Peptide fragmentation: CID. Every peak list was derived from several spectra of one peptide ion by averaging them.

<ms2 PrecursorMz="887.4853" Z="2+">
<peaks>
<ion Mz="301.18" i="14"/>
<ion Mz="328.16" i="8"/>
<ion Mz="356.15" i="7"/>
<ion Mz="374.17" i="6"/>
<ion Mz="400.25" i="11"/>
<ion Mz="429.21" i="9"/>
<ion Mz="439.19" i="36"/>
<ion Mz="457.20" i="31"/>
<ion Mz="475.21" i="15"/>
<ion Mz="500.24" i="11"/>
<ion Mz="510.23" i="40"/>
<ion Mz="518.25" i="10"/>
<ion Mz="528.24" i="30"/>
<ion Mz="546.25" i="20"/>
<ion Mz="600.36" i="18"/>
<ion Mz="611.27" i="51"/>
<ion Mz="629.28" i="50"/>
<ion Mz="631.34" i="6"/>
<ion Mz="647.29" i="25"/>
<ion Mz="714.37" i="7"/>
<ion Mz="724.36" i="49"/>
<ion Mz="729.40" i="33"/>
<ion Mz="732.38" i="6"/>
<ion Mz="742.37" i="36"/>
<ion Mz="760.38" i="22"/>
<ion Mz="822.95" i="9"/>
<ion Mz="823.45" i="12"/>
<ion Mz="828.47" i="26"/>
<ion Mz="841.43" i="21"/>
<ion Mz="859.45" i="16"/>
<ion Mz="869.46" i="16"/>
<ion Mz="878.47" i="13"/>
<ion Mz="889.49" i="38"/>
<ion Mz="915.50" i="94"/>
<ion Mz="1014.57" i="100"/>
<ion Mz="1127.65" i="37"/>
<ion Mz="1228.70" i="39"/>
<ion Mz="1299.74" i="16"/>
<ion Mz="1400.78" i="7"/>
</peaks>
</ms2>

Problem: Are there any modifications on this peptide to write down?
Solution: No, none to report.

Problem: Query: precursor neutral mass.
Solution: 1772.956 Da. Working: subtract the proton mass 1.00728 from the m/z, then multiply by 2.

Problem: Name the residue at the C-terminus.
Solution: That is lysine (K).

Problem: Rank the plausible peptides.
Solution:
#1 EPFTATIVSVESLVGPK (confidence 99%)

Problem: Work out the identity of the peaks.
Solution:
| m/z | ion |
|---|---|
| 301.18 | y3 |
| 400.25 | y4 |
| 600.36 | y6 |
| 729.40 | y7 |
| 828.47 | y8 |
| 915.50 | y9 |
| 1014.57 | y10 |
| 1127.65 | y11 |
| 1228.70 | y12 |
| 1299.74 | y13 |
| 1400.78 | y14 |
| 822.95 | y16(2+) |
| 374.17 | b3 |
| 475.21 | b4 |
| 546.25 | b5 |
| 647.29 | b6 |
| 760.38 | b7 |
| 859.45 | b8 |
| 356.15 | b3-18 |
| 457.20 | b4-18 |
| 528.24 | b5-18 |
| 629.28 | b6-18 |
| 742.37 | b7-18 |
| 841.43 | b8-18 |
| 518.25 | a5 |
| 732.38 | a7 |
| 878.47 | parent-18(2+) |
| 631.34 | PFTATI internal |
| 823.45 | y16(2+)+i |

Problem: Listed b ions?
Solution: b3, b4, b5, b6, b7 and b8.

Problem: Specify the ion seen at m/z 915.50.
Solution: The peak at m/z 915.50 is the ion y9, which here means the last 9 residues (SVESLVGPK), charge 1+.

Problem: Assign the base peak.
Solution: m/z 1014.57 is y10: the last 10 residues (VSVESLVGPK), charge 1+.

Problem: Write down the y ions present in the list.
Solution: y3, y4, y6, y7, y8, y9, y10, y11, y12, y13, y14 and y16.